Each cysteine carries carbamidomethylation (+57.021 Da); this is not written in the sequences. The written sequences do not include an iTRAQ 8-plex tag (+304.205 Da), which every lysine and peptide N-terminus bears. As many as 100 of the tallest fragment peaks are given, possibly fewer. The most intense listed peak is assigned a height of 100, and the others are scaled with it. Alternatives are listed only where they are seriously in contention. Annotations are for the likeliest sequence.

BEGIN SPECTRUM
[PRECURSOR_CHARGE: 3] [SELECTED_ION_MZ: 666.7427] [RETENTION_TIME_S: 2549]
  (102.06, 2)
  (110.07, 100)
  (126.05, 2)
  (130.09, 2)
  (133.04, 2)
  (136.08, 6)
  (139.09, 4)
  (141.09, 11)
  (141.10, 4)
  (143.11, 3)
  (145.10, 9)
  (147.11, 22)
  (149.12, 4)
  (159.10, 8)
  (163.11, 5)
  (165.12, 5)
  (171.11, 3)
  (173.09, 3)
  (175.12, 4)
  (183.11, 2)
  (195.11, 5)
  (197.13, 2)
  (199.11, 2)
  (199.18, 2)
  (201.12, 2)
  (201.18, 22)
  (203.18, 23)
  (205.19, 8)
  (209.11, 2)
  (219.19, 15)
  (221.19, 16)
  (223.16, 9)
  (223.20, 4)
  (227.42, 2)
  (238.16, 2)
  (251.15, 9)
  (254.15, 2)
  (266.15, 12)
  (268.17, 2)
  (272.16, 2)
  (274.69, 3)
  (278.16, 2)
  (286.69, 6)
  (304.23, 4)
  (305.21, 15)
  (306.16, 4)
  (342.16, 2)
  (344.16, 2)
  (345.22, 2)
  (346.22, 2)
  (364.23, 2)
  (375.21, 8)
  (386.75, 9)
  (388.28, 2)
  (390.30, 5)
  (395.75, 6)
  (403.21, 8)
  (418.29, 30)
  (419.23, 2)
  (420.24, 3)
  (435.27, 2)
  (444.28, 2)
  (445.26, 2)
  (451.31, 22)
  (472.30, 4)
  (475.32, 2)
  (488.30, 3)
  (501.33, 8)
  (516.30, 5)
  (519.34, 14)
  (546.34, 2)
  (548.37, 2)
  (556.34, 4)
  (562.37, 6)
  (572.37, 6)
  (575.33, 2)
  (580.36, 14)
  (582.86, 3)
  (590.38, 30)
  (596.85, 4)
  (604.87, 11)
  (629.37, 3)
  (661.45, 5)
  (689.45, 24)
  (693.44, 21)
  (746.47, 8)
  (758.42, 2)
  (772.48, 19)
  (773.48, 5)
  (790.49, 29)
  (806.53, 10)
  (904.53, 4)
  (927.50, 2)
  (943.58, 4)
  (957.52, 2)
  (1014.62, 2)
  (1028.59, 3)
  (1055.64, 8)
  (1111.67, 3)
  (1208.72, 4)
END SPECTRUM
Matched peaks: 451.31: y1, 580.36: y2, 693.44: y3, 806.53: y4, 943.58: y5, 472.30: y5++, 1014.62: y6, 1111.67: y7, 556.34: y7++, 1208.72: y8, 604.87: y8++, 418.29: b1, 519.34: b2, 590.38: b3, 689.45: b4, 790.49: b5, 1055.64: b8, 596.85: b9++, 501.33: b2-H2O, 572.37: b3-H2O, 772.48: b5-H2O, 390.30: a1, 661.45: a4, 171.11: int(AV), 173.09: int(TA), 183.11: int(VT-H2O), 195.11: int(PP), 199.11: int(TP), 201.12: int(VT), 223.16: int(HL-CO), 251.15: int(HL), 254.15: int(TAV-H2O), 266.15: int(PPA), 272.16: int(TAV), 306.16: int(PAH), 364.23: int(HLI), 403.21: int(PPAH), 419.23: int(PAHL), 102.06: imm. E, 110.07: imm. H, 305.21: intact tag
Putative IDs:
1. ITAVTPPAHLIEK - firm
Modifications: only the fixed ones
Error: -3.6 ppm
Intensity explained: 61%
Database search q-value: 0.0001
Observed mass: 1997.206 Da
Order taken from the database: none

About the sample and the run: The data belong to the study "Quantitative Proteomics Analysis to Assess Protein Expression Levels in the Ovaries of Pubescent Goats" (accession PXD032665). The origin of the sample is Capra hircus. Recorded for this sample: strain: Anhui white goat; material: ovary; itraq mix: prepubertal and pubertal ovaries. Proteolysis: trypsin. Analysis was carried out on Q Exactive HF.